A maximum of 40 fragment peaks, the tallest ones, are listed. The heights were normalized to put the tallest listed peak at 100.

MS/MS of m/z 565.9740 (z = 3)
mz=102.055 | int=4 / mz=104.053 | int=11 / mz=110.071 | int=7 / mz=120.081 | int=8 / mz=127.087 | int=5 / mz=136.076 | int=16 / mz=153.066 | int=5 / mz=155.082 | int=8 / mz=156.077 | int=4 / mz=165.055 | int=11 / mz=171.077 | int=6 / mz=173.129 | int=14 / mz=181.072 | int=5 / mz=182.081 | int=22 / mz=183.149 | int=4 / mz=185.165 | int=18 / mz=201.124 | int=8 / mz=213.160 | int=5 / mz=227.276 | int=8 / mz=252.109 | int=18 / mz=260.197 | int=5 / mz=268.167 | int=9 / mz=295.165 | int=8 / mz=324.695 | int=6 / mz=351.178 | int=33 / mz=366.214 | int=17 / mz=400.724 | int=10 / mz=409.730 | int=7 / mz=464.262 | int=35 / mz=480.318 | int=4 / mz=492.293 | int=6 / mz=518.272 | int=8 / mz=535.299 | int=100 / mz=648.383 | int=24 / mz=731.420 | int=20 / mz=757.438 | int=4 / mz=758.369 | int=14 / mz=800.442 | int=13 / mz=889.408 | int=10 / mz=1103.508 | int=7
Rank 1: LVGPLIDVMGSAGED(-18.01)LK [outside chance]; alternatively LVGPLIDVMGS(-18.01)AGEDLK [outside chance]; alternatively LVGPLIDVMGSAGE(-18.01)DLK [outside chance]
Same sequence; the site is what is uncertain.
Observed mass: 1694.900 Da
Assigned peaks for the leading candidate:
260.20,y2
351.18,y7^2
758.37,y8
889.41,y9
1103.51,y11
213.16,b2
480.32,b5
185.17,a2
268.17,int. GPL
102.06,imm E
104.05,imm M

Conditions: The digesting enzyme was trypsin. Fragmented using HCD.